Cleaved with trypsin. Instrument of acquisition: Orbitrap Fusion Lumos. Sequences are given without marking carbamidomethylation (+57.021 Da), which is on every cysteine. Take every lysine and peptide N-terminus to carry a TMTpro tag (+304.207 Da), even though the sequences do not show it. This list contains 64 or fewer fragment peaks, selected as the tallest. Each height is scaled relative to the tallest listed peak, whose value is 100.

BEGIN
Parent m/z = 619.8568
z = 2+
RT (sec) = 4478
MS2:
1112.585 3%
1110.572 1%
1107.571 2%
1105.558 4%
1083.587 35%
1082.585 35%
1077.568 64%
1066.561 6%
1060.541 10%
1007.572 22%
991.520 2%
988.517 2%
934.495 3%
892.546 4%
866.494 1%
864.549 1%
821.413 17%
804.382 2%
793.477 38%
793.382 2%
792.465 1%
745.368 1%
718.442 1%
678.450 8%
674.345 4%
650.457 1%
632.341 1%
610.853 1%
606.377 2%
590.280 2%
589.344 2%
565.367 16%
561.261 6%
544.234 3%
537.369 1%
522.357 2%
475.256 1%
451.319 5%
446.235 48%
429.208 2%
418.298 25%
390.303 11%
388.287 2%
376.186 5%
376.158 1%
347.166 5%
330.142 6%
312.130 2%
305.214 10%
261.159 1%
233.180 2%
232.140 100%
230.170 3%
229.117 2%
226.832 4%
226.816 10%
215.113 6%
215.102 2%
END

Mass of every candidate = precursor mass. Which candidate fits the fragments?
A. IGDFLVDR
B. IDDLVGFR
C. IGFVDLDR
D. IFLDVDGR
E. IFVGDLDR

D. Per candidate, the matched b and y ions number 2 for A, 2 for B, 2 for C, 12 for D and 4 for E.

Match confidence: 0.99
Interpreted peaks:
  232.140 y2
  347.166 y3
  446.235 y4
  561.261 y5
  674.345 y6
  821.413 y7
  418.298 b1
  565.367 b2
  678.450 b3
  793.477 b4
  892.546 b5
  1007.572 b6
  215.113 y2-17
  330.142 y3-17
  429.208 y4-17
  544.234 y5-17
  804.382 y7-17
  390.303 a1
  537.369 a2
  650.457 a3
  864.549 a5
  610.853 p-18^2
  215.102 int(DV)
  229.117 int(LD)
  261.159 int(FL)
  376.186 int(FLD)
  475.256 int(FLDV)
  305.214 intact tag